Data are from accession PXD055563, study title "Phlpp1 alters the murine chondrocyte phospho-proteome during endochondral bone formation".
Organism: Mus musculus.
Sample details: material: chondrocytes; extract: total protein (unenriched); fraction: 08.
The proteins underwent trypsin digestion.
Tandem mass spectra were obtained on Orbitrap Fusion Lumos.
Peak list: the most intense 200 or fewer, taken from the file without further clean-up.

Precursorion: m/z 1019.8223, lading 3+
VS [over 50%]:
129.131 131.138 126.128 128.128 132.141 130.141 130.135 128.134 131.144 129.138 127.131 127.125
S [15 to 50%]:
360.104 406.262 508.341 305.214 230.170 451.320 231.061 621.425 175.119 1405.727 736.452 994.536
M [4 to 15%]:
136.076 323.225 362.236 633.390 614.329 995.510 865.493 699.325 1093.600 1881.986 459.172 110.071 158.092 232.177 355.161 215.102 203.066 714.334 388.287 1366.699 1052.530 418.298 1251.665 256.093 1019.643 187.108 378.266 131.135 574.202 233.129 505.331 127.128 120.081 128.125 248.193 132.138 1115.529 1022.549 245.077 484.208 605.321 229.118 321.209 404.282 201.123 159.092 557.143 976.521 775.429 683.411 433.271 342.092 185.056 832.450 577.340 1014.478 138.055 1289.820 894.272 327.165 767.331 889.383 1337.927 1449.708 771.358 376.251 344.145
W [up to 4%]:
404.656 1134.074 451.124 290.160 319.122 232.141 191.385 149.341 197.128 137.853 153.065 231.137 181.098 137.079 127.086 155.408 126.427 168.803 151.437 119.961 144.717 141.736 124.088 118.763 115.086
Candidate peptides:
1) (tmtpro)-ALNDGGYGPYSDVSEITTAAGPPGQC(cam)R | probable
Modified residues: a TMTpro tag on the N-terminus and carbamidomethylation on C26
Monoisotopic mass: 3056.4470 Da
Precursor mass error: -0.6 ppm
Bond coverage: 10 of 26
Stretches of unproven order: L2-G5, P9-I16, T18-A20, P22-C26
Peak assignments: reporter ion = 129.131 | reporter ion = 131.138 | reporter ion = 126.128 | reporter ion = 128.128 | reporter ion = 132.141 | reporter ion = 130.141 | reporter ion = 130.135 | reporter ion = 128.134 | reporter ion = 131.144 | reporter ion = 129.138 | reporter ion = 127.131 | reporter ion = 127.125 | cleaved tag = 305.214 | y1 = 175.119 | immonium Y = 136.076 | b7 = 995.510 | y1-NH3 = 158.092 | y6 = 714.334 | b8 = 1052.530 | reporter ion = 131.135 | reporter ion = 127.128 | reporter ion = 128.125 | reporter ion = 132.138 | y11 = 1115.529 | b5 = 775.429 | b6 = 832.450 | y10 = 1014.478 | y7 = 771.358 | b1 = 376.251 | immonium Y M+1 = 137.079